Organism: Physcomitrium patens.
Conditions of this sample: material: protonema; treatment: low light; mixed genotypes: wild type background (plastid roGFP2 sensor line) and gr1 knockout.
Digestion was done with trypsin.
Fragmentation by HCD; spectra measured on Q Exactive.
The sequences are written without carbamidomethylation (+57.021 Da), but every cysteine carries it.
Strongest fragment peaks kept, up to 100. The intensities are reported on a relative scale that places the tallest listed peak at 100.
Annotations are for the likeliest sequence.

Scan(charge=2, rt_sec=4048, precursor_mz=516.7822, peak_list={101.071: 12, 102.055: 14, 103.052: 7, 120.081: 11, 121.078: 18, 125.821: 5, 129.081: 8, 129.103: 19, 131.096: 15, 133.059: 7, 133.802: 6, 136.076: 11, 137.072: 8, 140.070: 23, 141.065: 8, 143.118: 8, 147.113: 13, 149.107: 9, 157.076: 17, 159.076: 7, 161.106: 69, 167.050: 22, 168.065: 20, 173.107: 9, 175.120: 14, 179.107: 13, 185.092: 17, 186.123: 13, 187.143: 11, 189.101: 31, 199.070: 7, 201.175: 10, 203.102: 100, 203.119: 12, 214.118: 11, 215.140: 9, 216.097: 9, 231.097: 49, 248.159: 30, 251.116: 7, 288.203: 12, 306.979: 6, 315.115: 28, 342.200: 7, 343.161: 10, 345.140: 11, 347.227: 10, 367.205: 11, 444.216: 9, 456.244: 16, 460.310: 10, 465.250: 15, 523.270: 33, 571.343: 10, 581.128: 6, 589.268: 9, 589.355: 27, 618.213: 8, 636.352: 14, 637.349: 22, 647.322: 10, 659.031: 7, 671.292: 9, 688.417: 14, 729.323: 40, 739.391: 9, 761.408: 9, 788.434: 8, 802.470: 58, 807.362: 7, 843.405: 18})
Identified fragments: {"y1 +K": 147.11, "y2 +T": 248.16, "y3 +V": 347.23, "y4 +L": 460.31, "y5 +E": 589.36, "y6 +V": 688.42, "y7 +N": 802.47, "b2 +TE": 231.10, "b3 +N": 345.14, "b4 +V": 444.22, "y1-H2O": 129.10, "y5-H2O": 571.34, "a2": 203.10, "internal VEL": 342.20, "internal ENV": 343.16, "internal NVEL": 456.24, "Imm-E": 102.06}
Likeliest peptide: TENVELVTK, 99%
Formula: C44H77N11O17
Calculated monoisotopic mass: 1031.5499 Da
Precursor mass error: -0.0 ppm
Intensity explained: 35%
Backbone bonds with an ion: 7 of 8
From protein: Formate--tetrahydrofolate ligase (LOC112292359, A9TG75)
Organism: Physcomitrium patens